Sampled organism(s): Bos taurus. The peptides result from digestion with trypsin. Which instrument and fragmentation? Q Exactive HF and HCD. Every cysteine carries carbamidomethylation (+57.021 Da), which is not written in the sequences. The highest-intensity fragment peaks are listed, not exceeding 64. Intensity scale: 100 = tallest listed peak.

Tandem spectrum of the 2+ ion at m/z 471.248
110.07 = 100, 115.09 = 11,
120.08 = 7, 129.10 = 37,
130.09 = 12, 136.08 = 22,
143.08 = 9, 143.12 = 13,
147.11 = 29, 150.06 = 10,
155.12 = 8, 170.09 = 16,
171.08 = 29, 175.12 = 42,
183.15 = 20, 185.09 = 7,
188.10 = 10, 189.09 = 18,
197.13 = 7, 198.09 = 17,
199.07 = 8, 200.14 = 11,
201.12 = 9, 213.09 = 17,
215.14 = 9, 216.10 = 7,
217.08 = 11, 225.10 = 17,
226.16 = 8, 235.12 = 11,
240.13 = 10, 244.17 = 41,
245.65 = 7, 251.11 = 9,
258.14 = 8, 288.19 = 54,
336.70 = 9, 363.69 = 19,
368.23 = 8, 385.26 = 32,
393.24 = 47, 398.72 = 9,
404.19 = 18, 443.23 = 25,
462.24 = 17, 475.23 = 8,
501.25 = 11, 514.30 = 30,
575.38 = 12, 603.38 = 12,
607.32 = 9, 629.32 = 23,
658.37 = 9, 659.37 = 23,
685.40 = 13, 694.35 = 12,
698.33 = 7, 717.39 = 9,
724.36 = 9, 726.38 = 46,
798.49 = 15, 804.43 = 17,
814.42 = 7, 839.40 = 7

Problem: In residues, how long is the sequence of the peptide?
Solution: 8 residues in total.

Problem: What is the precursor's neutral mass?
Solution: 940.481 Da, found by subtracting 1.00728 from the m/z and multiplying the difference by 2.

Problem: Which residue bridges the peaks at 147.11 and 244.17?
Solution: Spacing 97.06 -> proline (P), residue mass 97.05.

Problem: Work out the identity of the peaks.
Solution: 147.11 -> y1 +K; 244.17 -> y2 +P; 404.19 -> y3 +C; 717.39 -> y6 +SLL; 804.43 -> y7 +S; 225.10 -> b2 +HS; 698.33 -> b6; 129.10 -> y1-H2O; 130.09 -> y1-NH3; 226.16 -> y2-H2O; 110.07 -> immonium H

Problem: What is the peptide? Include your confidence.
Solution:
* HSSLLCPK (98%)